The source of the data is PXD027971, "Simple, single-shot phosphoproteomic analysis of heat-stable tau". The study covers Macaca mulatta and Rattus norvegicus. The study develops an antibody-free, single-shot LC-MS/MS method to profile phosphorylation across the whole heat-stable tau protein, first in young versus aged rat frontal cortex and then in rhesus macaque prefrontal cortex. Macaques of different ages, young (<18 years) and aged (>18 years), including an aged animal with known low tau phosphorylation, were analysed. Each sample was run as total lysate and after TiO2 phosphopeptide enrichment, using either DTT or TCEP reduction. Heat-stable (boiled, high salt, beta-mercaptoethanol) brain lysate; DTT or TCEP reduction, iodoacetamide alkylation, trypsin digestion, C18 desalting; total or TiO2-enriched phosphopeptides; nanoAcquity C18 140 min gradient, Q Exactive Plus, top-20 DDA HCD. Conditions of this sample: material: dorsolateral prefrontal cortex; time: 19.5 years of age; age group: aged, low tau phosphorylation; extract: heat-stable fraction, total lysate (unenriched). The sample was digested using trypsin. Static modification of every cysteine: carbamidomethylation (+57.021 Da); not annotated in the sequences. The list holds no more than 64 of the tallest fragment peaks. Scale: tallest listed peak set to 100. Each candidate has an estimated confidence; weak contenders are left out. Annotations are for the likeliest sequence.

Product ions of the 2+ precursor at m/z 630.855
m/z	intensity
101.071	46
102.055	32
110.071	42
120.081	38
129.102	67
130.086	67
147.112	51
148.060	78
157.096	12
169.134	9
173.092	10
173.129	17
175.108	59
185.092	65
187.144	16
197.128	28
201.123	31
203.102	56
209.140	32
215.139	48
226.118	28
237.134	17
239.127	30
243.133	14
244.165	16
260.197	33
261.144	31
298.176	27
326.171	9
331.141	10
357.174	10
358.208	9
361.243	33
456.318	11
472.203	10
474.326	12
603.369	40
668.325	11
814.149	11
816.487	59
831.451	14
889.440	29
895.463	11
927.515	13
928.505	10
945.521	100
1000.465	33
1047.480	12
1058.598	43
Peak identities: y1 +K (147.112); y2 +I (260.197); y3 +T (361.243); y4 +I (474.326); y5 +E (603.369); y7 +NV (816.487); y8 +E (945.521); y9 +I (1058.598); b2 +TT (203.102); y1-H2O (129.102); y1-NH3 (130.086); y4-H2O (456.318); y8-H2O (927.515); b2-H2O (185.092); b3-H2O (298.176); a2 (175.108); internal TI-CO (187.144); internal TI-H2O (197.128); internal TI (215.139); internal IE (243.133); internal IEN (357.174); internal ENVE (472.203); imm. E (102.055)
ID: TTIENVEITIK [0.99]
Modifications: none | Explained intensity: 60% | Bond coverage: 8 of 10 | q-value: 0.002 | Neutral mass: 1259.695 Da | Termini: one end was not made by the enzyme | Residues whose order the peaks leave open: N5-V6